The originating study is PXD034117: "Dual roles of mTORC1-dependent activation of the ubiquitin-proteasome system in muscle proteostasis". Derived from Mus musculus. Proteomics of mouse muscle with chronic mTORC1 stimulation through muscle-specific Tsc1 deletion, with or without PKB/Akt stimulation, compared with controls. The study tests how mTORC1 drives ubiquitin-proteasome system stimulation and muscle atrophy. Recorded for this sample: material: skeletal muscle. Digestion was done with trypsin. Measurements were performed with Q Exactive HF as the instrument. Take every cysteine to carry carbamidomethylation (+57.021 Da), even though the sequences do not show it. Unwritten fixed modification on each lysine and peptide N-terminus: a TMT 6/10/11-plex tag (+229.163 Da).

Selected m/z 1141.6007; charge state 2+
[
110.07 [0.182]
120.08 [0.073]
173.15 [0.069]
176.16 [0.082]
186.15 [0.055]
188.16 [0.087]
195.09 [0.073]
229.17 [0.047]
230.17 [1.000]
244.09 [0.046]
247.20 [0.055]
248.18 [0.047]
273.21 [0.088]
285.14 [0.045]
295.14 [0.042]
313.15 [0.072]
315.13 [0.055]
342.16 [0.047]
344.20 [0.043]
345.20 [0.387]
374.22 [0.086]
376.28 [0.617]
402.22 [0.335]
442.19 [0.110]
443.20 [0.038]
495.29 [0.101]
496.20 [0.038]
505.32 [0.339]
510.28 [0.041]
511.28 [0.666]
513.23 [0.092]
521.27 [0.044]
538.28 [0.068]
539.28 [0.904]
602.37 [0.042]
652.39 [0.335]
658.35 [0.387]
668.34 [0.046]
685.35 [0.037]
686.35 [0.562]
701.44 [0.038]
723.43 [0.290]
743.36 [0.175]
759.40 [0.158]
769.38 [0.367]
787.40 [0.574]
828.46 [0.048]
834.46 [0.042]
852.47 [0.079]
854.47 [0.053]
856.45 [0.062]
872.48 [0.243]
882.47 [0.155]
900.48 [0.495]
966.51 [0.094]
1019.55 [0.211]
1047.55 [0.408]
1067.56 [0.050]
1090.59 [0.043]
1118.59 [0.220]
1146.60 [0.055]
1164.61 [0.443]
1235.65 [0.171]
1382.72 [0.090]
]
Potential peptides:
1) DGHFTLFAPTNEAFEK | almost certain
PTMs: only the fixed ones
Matched intensity: 89%
Precursor neutral mass: 2281.187 Da
Peak assignments:
230.17 whole tag
539.28 b3+
511.28 a3+
376.28 y1+
787.40 b5+
686.35 b4+
900.48 b6+
1164.61 y8+
1047.55 b7+
345.20 b1+
658.35 a4+
769.38 b5-H2O+
505.32 y2+
402.22 b2+
652.39 y3+
723.43 y4+
872.48 a6+
1118.59 b8+
1019.55 a7+
110.07 imm(H)
1235.65 y9+
759.40 a5+
882.47 b6-H2O+
442.19 PTNE internal
966.51 y6+
513.23 PTNEA internal
1382.72 y10+
374.22 a2+
852.47 y5+
120.08 imm(F)
195.09 GH internal
313.15 PTN internal
1146.60 y8-H2O+
315.13 NEA internal
1067.56 y7+
342.16 GHF internal
244.09 NE internal
668.34 b4-H2O+
285.14 HF internal
521.27 b3-H2O+
1090.59 a8+
295.14 PTN-H2O internal
834.46 y5-H2O+
443.20 GHFT internal